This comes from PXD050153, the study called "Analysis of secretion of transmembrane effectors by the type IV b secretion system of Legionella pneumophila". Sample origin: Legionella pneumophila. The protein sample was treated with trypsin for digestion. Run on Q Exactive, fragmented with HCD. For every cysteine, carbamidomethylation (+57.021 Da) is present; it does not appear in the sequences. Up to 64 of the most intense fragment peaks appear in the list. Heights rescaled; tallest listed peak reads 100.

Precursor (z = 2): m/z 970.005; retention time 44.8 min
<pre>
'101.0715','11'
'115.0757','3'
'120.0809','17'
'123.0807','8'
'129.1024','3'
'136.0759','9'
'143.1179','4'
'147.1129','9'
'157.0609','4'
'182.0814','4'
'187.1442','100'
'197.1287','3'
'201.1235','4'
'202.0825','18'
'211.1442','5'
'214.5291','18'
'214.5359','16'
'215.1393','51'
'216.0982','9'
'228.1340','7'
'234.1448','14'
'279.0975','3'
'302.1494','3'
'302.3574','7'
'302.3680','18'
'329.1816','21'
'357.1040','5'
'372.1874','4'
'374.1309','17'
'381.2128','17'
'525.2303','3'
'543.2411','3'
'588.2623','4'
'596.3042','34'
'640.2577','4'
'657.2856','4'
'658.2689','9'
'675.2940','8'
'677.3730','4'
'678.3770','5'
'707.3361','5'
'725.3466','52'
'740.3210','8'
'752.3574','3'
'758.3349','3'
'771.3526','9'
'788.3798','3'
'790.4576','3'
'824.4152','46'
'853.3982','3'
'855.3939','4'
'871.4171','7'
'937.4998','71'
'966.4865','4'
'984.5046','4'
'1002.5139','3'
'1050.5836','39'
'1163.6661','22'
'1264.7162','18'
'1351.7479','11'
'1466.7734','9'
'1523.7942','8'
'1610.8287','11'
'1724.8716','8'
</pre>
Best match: TINSGDSTLILVESQFSK 99%
PTMs: none | Monoisotopic mass: 1937.9946 Da | Intensity explained: 80% | Neutral mass: 1937.995 Da | Peptide ends: one end was not made by the enzyme | Residues the ladder does not order: T1-I2, S14-Q15
Interpreted peaks: 187.1442 -> a2, 937.4998 -> y8, 725.3466 -> y6, 215.1393 -> b2, 824.4152 -> y7, 1050.5836 -> y9, 596.3042 -> y5, 1163.6661 -> y10, 329.1816 -> b3, 1264.7162 -> y11, 202.0825 -> internal NS, 374.1309 -> internal NSGD, 120.0809 -> imm(F), 381.2128 -> y3, 234.1448 -> y2, 1610.8287 -> y15, 1351.7479 -> y12, 101.0715 -> imm(Q), 216.0982 -> internal SQ, 658.2689 -> b7-NH3, 1466.7734 -> y13, 147.1129 -> y1, 1523.7942 -> y14, 1724.8716 -> y16, 675.2940 -> b7, 871.4171 -> b9-H2O, 228.1340 -> internal IN, 707.3361 -> y6-H2O, 657.2856 -> b7-H2O, 588.2623 -> b6, 984.5046 -> b10-H2O, 372.1874 -> internal INSG, 129.1024 -> y1-H2O, 197.1287 -> b2-H2O, 758.3349 -> b8-H2O, 1002.5139 -> b10